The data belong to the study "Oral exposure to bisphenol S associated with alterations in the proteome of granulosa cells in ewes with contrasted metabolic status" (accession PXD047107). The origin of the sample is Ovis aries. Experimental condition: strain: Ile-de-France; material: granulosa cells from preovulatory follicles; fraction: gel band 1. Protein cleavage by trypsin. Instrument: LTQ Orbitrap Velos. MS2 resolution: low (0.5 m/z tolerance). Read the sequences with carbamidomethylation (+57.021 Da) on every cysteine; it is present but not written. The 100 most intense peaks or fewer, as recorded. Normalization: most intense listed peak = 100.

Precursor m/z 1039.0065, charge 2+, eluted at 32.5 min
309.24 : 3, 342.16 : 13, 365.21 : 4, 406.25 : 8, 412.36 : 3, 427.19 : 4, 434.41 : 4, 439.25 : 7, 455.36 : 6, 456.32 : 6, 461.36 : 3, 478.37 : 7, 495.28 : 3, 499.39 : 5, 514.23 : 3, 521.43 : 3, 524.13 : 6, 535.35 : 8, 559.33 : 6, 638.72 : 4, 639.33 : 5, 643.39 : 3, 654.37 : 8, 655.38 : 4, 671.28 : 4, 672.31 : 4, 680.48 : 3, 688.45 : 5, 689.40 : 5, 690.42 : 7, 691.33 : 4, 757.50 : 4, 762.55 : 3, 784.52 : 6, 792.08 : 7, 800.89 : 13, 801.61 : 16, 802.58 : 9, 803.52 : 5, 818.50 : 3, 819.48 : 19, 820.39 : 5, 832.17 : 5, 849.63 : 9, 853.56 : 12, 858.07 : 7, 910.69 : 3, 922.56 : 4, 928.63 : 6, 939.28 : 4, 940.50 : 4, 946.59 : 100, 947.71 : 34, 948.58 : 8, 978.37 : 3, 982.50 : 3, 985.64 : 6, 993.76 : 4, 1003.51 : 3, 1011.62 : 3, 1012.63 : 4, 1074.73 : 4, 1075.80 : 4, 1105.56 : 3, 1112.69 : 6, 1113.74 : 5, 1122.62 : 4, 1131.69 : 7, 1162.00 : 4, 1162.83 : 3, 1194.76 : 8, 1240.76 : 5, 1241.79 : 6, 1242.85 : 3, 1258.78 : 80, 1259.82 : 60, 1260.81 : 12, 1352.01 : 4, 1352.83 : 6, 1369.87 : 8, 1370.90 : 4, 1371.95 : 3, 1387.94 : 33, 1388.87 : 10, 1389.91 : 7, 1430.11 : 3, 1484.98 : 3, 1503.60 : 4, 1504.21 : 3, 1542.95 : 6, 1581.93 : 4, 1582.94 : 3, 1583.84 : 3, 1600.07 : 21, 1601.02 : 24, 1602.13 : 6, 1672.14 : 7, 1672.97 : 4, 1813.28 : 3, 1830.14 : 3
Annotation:
m/z 406.25: y4
m/z 461.36: b4-NH3
m/z 478.37: b4
m/z 535.35: y5
m/z 690.42: b6
m/z 691.33: b6 iso1
m/z 762.55: y7
m/z 800.89: y15^2+
m/z 801.61: b7-H2O
m/z 802.58: b7-H2O iso1
m/z 819.48: b7
m/z 820.39: b7 iso1
m/z 849.63: y8
m/z 928.63: y9-H2O
m/z 946.59: y9
m/z 947.71: y9 iso1
m/z 1003.51: b9
m/z 1074.73: y10
m/z 1131.69: b10
m/z 1240.76: y12-H2O
m/z 1241.79: y12-NH3
m/z 1242.85: y12-NH3 iso1
m/z 1258.78: y12
m/z 1259.82: y12 iso1
m/z 1369.87: y13-H2O
m/z 1370.90: y13-H2O iso1
m/z 1387.94: y13
m/z 1388.87: y13 iso1
m/z 1542.95: b14
m/z 1581.93: y15-H2O
m/z 1600.07: y15
m/z 1601.02: y15 iso1
Peptide: ISYNPDEPSKPSNIESATK - confident
PTMs: none | Mass error: -1.3 ppm | Bond coverage: 9 of 18 | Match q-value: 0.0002 | Precursor neutral mass: 2075.998 Da